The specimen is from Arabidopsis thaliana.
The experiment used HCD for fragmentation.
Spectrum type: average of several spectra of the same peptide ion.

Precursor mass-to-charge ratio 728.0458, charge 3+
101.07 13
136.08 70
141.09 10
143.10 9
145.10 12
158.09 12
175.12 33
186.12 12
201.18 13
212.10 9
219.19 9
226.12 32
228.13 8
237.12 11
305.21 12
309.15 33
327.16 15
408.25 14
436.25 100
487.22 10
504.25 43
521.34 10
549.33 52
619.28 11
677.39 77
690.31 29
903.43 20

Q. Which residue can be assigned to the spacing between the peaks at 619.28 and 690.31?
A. The two peaks differ by 71.03; this matches alanine (A), residue mass 71.04.

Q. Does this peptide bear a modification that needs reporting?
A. Yes: an iTRAQ 8-plex tag on the N-terminus.

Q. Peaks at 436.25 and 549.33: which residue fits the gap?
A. Between the peaks lies a gap of 113.08, matching leucine or isoleucine (L/I), for which the residue mass is 113.08.

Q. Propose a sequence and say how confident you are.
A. [iTRAQ8plex]-MIQPQTYLNVADNSGAR
Confidence: very strong

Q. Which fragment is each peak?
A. 175.12 y1, 504.25 y5, 619.28 y6, 690.31 y7, 903.43 y9, 436.25 b1, 549.33 b2, 677.39 b3, 158.09 y1-NH3, 487.22 y5-NH3, 408.25 a1, 521.34 a2, 226.12 internal-QP, 228.13 internal-LN, 309.15 internal-PQT-H2O, 327.16 internal-PQT, 101.07 immonium Q, 136.08 immonium Y, 305.21 tag ion

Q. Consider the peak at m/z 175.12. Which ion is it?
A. The ion y1 gives the peak at m/z 175.12; it corresponds to the last residue (R), charge 1+.

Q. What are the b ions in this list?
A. b1, b2 and b3.

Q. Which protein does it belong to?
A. Large ribosomal subunit protein uL14c (rpl14, P56792), residues 1 to 17.